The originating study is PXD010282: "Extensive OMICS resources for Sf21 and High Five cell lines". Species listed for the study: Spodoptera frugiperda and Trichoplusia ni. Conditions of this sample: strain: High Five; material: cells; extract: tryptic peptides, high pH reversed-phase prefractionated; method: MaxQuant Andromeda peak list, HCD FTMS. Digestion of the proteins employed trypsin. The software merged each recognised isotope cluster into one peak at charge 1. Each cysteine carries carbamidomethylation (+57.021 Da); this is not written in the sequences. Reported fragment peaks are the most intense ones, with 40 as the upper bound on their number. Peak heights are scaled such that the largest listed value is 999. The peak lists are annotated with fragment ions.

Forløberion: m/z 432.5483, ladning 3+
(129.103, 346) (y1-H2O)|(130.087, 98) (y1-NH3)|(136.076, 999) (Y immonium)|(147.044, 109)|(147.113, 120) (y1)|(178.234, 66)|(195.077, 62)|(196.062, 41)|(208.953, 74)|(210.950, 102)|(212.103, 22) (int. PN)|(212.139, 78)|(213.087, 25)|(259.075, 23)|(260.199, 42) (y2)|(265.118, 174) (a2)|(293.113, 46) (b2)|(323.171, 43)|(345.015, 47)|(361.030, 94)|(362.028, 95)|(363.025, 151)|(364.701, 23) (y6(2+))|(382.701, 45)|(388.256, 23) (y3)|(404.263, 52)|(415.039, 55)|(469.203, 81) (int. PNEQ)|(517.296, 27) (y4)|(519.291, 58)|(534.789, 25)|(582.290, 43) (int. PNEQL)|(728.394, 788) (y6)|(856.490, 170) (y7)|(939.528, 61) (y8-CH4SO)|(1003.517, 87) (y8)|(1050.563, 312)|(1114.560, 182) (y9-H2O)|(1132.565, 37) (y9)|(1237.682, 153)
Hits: {"YEM(ox)KPNEQLK": 0.99}
Mods: oxidation on M3; Formula: C56H90N14O19S; Intensity explained: 66%; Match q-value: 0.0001; Source protein: RING-type E3 ubiquitin transferase (LOC113504135, A0A7E5WMW4); Location: 817-826; Protein's organism: Trichoplusia ni; Order taken from the database: P5-N6